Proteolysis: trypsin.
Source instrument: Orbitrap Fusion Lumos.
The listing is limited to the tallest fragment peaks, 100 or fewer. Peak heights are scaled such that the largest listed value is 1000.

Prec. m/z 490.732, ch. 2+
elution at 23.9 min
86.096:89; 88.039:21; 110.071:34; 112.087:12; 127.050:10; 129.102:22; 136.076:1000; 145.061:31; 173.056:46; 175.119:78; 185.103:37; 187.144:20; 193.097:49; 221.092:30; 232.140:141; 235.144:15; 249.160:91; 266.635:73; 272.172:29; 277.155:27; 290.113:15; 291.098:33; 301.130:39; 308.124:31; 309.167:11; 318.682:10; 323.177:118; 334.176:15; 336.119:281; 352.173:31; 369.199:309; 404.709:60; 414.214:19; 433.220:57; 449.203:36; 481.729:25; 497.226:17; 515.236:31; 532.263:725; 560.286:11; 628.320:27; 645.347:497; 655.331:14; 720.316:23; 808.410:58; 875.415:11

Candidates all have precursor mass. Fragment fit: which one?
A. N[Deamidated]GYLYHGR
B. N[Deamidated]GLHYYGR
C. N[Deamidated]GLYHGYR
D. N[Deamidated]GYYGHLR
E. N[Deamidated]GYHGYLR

Answer: A

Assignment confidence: 99%
Explained peaks:
* 175.119 = y1
* 232.140 = y2
* 369.199 = y3
* 532.263 = y4
* 266.635 = y4^2+
* 645.347 = y5
* 323.177 = y5^2+
* 808.410 = y6
* 404.709 = y6^2+
* 433.220 = y7^2+
* 173.056 = b2
* 336.119 = b3
* 449.203 = b4
* 352.173 = y3-17
* 515.236 = y4-17
* 628.320 = y5-17
* 88.039 = a1
* 145.061 = a2
* 308.124 = a3
* 481.729 = prec-18^2+
* 193.097 = int. GY-28
* 221.092 = int. GY
* 249.160 = int. YL-28
* 277.155 = int. YL
* 301.130 = int. YH
* 334.176 = int. GYL
* 414.214 = int. LYH
* 86.096 = immonium L/I
* 110.071 = immonium H
* 112.087 = immonium R-17
* 136.076 = immonium Y